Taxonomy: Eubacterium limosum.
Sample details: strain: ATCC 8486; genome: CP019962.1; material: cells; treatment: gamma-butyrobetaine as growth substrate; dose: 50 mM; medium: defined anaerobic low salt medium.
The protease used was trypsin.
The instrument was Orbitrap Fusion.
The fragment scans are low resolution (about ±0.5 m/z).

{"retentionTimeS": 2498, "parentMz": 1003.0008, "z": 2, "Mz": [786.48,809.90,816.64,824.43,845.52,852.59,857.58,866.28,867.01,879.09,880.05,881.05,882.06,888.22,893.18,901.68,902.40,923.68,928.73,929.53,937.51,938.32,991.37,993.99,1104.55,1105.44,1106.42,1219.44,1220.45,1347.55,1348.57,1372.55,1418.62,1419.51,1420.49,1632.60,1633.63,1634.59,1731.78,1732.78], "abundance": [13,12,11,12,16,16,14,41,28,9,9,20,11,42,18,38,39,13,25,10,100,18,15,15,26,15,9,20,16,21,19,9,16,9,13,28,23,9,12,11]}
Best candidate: IEDFKGDWLDGAADVVAAL (high)
Chemical formula: C91H137N21O30 | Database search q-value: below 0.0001 | Protein's organism: Eubacterium limosum | Observed mass: 2003.987 Da | Stretches of unproven order: I1-D3, F4-K5, G6-W8, G11-A12, D14-V15, A18-L19
Peak labels: 786.48 is y9, 824.43 is y16++, 866.28 is b16++, 901.68 is y10, 902.40 is b17++, 937.51 is b18++ or y18-H2O++, 991.37 is b8, 993.99 is precursor-H2O++, 1104.55 is b9, 1105.44 is b9 13C, 1219.44 is b10, 1220.45 is b10 13C, 1347.55 is b12, 1348.57 is b12 13C, 1372.55 is y14, 1418.62 is b13, 1419.51 is b13 13C, 1632.60 is b15, 1633.63 is b15 13C, 1731.78 is b16, 1732.78 is b16 13C